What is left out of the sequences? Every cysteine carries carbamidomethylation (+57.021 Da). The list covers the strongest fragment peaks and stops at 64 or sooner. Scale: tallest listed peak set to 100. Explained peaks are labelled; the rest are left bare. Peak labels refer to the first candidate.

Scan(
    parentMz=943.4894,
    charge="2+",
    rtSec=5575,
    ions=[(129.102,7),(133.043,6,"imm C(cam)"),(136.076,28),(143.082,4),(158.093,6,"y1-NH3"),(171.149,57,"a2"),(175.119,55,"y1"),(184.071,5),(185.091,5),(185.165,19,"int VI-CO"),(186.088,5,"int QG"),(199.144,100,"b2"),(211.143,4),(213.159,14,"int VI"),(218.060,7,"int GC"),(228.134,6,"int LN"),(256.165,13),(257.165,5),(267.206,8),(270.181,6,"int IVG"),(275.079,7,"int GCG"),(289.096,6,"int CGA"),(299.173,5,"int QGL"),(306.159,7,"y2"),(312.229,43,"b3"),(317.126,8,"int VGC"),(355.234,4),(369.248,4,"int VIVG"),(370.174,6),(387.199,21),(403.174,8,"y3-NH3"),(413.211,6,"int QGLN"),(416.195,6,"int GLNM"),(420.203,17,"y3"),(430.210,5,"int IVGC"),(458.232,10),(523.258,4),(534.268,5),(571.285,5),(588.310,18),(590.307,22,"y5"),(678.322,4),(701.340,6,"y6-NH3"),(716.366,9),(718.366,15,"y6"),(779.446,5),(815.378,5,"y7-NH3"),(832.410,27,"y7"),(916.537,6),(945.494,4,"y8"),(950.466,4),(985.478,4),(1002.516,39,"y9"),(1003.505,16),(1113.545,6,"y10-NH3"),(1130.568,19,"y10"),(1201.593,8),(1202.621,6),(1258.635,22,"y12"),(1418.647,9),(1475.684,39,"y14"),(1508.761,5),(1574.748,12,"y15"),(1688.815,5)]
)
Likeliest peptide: VVIVGCGAQGLNQGLNMR
P(correct): 99%
Other candidates: n/a
Modified residues: only the fixed ones
Theoretical neutral mass: 1884.9662 Da
Mass error: -1.0 ppm
Explained intensity: 72%
Backbone bonds with an ion: 13 of 17
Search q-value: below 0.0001
Organism: Proteus mirabilis
Measured neutral mass: 1884.964 Da

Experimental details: Species in the dataset: Candida albicans and Proteus mirabilis HI4320. Sample details: strain: HI4320; medium: KBM cell culture medium; treatment: none (unconditioned medium); time: 5 h. The peptides result from digestion with trypsin. Acquired on Q Exactive HF.